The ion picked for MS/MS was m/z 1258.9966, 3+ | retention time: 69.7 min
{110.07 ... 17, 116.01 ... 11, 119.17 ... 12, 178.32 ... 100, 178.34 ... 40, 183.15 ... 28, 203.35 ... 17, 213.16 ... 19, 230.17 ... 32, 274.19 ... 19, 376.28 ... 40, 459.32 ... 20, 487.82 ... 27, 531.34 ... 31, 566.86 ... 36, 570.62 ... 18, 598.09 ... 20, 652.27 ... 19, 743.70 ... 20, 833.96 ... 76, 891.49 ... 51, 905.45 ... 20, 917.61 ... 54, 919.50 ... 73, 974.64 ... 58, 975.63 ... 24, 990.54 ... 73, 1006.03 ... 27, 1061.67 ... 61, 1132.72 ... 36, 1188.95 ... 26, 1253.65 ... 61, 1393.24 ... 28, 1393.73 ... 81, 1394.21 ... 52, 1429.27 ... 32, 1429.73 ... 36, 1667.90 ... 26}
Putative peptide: LVSQTGPVHAPIFTMSVEVDGNSFEASGPSK(+229.16)K(+229.16)
Probability: 0.90
Runners-up: none close
Modifications: a TMT 6/10/11-plex tag on K31 and a TMT 6/10/11-plex tag on K32
Intensity explained: 57%
Protein's organism: Homo sapiens
Order taken from the database: L1-V2, S3-H9, P11-V19, G21-E25, P29-K31
Peak assignments:
  110.07 immonium H
  213.16 b2
  230.17 whole tag
  376.28 y1
  459.32 y4^2+
  487.82 y5^2+
  531.34 y6^2+
  566.86 y7^2+
  833.96 y12^2+
  891.49 y13^2+
  917.61 y4
  919.50 b9
  974.64 y5
  990.54 b10
  1061.67 y6
  1132.72 y7
  1393.24 y22^2+
  1393.73 y22^2+ iso1

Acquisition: Organism: Homo sapiens. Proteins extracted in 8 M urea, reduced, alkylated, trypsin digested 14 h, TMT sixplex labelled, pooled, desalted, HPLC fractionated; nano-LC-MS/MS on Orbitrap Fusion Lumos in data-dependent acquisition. Sample details: material: cultured cells. The digestion used trypsin. Fragmentation by HCD; spectra measured on Orbitrap Fusion Lumos.